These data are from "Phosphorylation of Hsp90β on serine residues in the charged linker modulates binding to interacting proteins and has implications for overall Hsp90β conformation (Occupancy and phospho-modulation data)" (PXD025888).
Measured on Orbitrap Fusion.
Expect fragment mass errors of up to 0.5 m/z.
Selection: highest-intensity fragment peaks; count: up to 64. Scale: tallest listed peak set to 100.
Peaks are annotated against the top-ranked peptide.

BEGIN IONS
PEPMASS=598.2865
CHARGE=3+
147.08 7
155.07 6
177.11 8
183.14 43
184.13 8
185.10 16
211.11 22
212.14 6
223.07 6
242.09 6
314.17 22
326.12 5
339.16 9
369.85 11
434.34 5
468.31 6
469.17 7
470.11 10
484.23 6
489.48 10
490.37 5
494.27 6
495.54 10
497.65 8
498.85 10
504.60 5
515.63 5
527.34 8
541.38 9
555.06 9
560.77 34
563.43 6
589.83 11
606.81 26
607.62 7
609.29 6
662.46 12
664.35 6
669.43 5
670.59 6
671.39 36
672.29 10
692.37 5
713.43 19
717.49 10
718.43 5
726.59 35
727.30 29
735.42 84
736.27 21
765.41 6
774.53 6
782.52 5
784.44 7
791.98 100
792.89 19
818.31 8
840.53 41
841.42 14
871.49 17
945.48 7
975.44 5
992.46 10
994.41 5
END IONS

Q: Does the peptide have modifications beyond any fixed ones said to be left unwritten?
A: Yes. To report: a heavy SILAC label on R11 and a heavy SILAC label on R14.

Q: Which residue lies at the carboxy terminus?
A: Arginine (R).

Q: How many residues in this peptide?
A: 14 amino acid residues.

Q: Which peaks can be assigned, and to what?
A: 185.10 (y1+); 314.17 (y2+); 609.29 (y4+); 498.85 (y7++); 606.81 (y9++); 671.39 (y10++); 735.42 (y11++); 791.98 (y12++); 840.53 (y13++); 560.77 (y13+++); 211.11 (b2+); 662.46 (y10-H2O++); 183.14 (a2+)

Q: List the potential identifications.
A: LPLQESEEEER[Label:13C(6)15N(4)]EER[Label:13C(6)15N(4)] (99%)

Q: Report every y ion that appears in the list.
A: y1, y2, y4, y7, y9, y10, y11, y12 and y13.

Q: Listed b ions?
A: b2.

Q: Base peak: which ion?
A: Peak m/z 791.98 -> y12++: the last 12 residues (LQESEEEEREER), charge 2+.

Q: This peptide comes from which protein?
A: Nuclear autoantigen Sp-100 (SP100, P23497), residues 152 to 165.